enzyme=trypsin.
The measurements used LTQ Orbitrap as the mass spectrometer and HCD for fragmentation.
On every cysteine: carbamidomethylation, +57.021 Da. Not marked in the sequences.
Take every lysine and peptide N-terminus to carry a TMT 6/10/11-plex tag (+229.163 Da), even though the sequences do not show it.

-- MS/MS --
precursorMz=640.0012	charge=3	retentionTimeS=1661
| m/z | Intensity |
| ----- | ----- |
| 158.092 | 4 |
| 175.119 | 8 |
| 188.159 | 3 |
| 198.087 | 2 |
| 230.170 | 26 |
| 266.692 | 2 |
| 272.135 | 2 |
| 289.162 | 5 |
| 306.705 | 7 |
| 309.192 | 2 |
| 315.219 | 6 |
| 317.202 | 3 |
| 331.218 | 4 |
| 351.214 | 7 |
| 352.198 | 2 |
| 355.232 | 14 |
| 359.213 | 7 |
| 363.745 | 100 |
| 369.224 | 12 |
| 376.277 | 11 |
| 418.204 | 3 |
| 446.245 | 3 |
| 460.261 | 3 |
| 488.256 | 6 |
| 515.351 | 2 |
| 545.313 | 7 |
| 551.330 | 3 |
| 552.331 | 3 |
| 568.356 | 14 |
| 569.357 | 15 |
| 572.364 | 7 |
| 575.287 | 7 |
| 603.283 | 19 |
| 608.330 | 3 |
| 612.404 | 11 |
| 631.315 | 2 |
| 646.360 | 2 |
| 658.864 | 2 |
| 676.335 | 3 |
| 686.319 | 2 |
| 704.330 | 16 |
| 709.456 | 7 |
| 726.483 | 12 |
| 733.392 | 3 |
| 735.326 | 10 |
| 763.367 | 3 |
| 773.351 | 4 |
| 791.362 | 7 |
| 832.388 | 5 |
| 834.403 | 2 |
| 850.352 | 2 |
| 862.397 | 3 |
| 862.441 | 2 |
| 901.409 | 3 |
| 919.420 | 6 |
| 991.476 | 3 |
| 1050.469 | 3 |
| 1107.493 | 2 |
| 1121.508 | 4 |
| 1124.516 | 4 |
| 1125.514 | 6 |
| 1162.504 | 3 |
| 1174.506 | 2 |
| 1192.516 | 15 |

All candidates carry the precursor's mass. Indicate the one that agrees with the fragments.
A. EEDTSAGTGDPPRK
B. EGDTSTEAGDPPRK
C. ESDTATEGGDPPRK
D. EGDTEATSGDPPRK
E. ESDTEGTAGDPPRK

A. Count of matched b and y ions: 13 for A, 7 for B, 9 for C, 8 for D and 9 for E.

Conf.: 0.99
Peak annotations: y1 (376.28) | y2++ (266.69) | y3++ (315.22) | y4 (726.48) | y4++ (363.75) | b1 (359.21) | b2 (488.26) | b3 (603.28) | b4 (704.33) | b5 (791.36) | b6 (862.40) | b7 (919.42) | b10 (1192.52) | y2-NH3 (515.35) | y3-NH3 (612.40) | y3-NH3++ (306.71) | y4-NH3 (709.46) | y4-NH3++ (355.23) | b4-H2O (686.32) | b5-H2O (773.35) | b7-H2O (901.41) | b10-H2O (1174.51) | a1 (331.22) | a2 (460.26) | a3 (575.29) | a4 (676.34) | a5 (763.37) | a6 (834.40) | int. PPR (351.21) | intact tag (230.17)